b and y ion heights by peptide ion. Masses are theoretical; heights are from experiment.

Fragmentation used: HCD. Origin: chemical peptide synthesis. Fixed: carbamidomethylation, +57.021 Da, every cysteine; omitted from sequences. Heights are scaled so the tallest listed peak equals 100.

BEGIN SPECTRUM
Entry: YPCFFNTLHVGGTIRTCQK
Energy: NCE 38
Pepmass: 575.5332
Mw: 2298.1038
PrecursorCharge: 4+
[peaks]
1020.526 <100> = y9
628.830 <56> = y11^2
1119.594 <51> = y10
510.766 <41> = y9^2
560.301 <34> = y10^2
147.113 <31> = y1
866.452 <26> = y15^2
419.556 <25> = y11^3
1256.653 <18> = y11
792.917 <16> = y14^2
685.372 <12> = y12^2
963.504 <10> = y8
261.123 <9> = b2
536.250 <9> = y4
735.896 <9> = y13^2
692.351 <8> = y5
939.986 <8> = y16^2
421.154 <5> = b3
829.334 <4> = b6
805.435 <4> = y6
435.202 <4> = y3
680.336 <3> = y17^3
453.745 <3> = y7^2
622.310 <3> = b16^3
275.171 <3> = y2
END SPECTRUM

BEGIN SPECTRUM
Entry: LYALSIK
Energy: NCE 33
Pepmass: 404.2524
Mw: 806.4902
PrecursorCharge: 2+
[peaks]
531.350 <100> = y5
694.413 <63> = y6
347.229 <40> = y3
147.113 <24> = y1
460.313 <22> = y4
260.197 <20> = y2
277.155 <18> = b2
348.192 <8> = b3
END SPECTRUM

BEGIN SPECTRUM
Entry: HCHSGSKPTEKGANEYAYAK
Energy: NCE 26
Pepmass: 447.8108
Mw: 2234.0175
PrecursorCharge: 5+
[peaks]
452.250 <100> = y4
615.314 <49> = y5
448.886 <44> = y12^3
540.911 <41> = b15^3
381.213 <38> = y3
459.882 <25> = b13^3
218.150 <22> = y2
397.672 <16> = b7^2
147.113 <14> = y1
218.082 <13> = b3^2
308.160 <12> = y5^2
622.301 <12> = y11^2
595.265 <11> = b16^3
497.897 <10> = b14^3
436.203 <10> = b12^3
600.964 <9> = y17^3
618.944 <8> = b17^3
744.356 <8> = y6
689.320 <6> = b13^2
298.097 <5> = b2
226.629 <4> = y4^2
496.722 <4> = b9^2
261.598 <3> = b4^2
561.243 <3> = b10^2
625.291 <3> = b11^2
721.352 <3> = y13^2
417.196 <3> = b11^3
END SPECTRUM

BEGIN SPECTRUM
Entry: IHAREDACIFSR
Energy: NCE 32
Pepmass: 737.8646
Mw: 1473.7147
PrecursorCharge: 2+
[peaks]
753.371 <100> = y6
722.358 <96> = b6
251.150 <60> = b2
175.119 <53> = y1
477.217 <37> = b8^2
612.793 <31> = y10^2
681.323 <30> = y11^2
953.426 <29> = b8
997.441 <25> = y8
1066.510 <24> = b9
533.759 <22> = b9^2
868.398 <20> = y7
322.187 <18> = b3
1213.578 <17> = b10
409.219 <14> = y3
478.288 <12> = b4
262.151 <10> = y2
682.334 <9> = y5
793.395 <8> = b7
522.303 <7> = y4
650.809 <7> = b11^2
577.275 <6> = y9^2
1300.610 <6> = b11
1224.579 <4> = y10
END SPECTRUM

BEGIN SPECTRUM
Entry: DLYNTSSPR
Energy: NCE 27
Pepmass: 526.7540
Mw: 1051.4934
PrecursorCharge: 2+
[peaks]
661.326 <100> = y6
824.390 <81> = y7
229.118 <68> = b2
547.283 <54> = y5
446.236 <41> = y4
412.698 <22> = y7^2
359.204 <17> = y3
392.182 <15> = b3
272.172 <13> = y2
607.272 <6> = b5
506.225 <4> = b4
175.119 <2> = y1
469.241 <2> = y8^2
331.167 <1> = y6^2
694.304 <1> = b6
781.336 <1> = b7
END SPECTRUM

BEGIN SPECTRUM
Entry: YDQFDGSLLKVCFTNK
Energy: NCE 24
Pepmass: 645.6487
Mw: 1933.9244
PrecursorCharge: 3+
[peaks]
764.895 <100> = y13^2
828.924 <89> = y14^2
886.438 <67> = y15^2
691.361 <55> = y12^2
279.098 <50> = b2
633.847 <35> = y11^2
407.156 <26> = b3
768.371 <10> = y6
669.302 <9> = y5
448.737 <7> = y7^2
505.279 <6> = y8^2
896.466 <6> = y7
561.821 <6> = y9^2
554.225 <5> = b4
605.337 <4> = y10^2
261.156 <4> = y2
147.113 <4> = y1
509.272 <3> = y4
362.203 <3> = y3
1009.550 <3> = y8
1039.473 <2> = b9
1266.688 <1> = y11
384.689 <1> = y6^2
926.389 <1> = b8
894.917 <1> = b15^2
1122.634 <1> = y9
584.288 <1> = b10^2
END SPECTRUM

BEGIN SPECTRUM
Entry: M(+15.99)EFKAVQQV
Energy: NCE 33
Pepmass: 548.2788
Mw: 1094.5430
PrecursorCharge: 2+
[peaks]
722.354 <100> = b6
424.154 <91> = b3
623.286 <78> = b5
277.085 <78> = b2
850.413 <61> = b7
246.145 <50> = y2
118.086 <40> = y1
425.710 <35> = b7^2
819.472 <29> = y7
552.249 <22> = b4
672.404 <18> = y6
410.240 <13> = y7^2
361.681 <10> = b6^2
374.203 <10> = y3
489.739 <9> = b8^2
978.471 <8> = b8
948.515 <7> = y8
312.147 <2> = b5^2
END SPECTRUM

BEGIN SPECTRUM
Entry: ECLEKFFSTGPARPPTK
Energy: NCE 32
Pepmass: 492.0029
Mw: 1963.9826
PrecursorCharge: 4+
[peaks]
506.283 <100> = y10^2
412.243 <93> = y8^2
383.732 <65> = y7^2
462.767 <53> = y9^2
559.310 <41> = y15^3
653.351 <36> = y12^2
579.817 <34> = y11^2
823.478 <32> = y8
478.602 <30> = y13^3
147.113 <27> = y1
766.457 <24> = y7
442.266 <22> = y4
717.399 <16> = y13^2
290.081 <13> = b2
521.616 <12> = y14^3
669.404 <11> = y6
598.367 <8> = y5
924.526 <7> = y9
781.920 <6> = y14^2
256.157 <6> = y7^3
612.654 <6> = y16^3
1011.558 <5> = y10
807.371 <5> = b6
403.165 <4> = b3
335.206 <3> = y6^2
345.213 <2> = y3
308.847 <2> = y9^3
248.160 <1> = y2
END SPECTRUM

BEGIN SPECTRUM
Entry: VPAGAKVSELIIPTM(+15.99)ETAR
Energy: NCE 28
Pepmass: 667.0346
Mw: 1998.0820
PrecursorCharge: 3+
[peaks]
821.382 <100> = y7
411.195 <52> = y7^2
1065.630 <33> = b11
952.546 <31> = b10
533.319 <22> = b11^2
476.777 <21> = b10^2
197.128 <15> = b2
934.466 <14> = y8
467.737 <12> = y8^2
1178.714 <10> = b12
724.329 <5> = y6
524.319 <5> = b6
839.462 <4> = b9
623.282 <4> = y5
589.861 <3> = b12^2
623.388 <3> = b7
175.119 <3> = y1
645.342 <1> = y11^2
476.246 <1> = y4
396.224 <1> = b5
268.166 <1> = b3
362.668 <1> = y6^2
950.514 <1> = y18^2
347.204 <1> = y3
END SPECTRUM

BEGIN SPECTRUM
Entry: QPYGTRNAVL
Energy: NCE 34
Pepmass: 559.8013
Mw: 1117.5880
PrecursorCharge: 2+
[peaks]
893.484 <100> = y8
494.254 <38> = b9^2
730.421 <34> = y7
132.102 <27> = y1
231.170 <9> = y2
990.537 <8> = y9
572.352 <7> = y5
673.399 <7> = y6
495.772 <3> = y9^2
444.720 <3> = b8^2
END SPECTRUM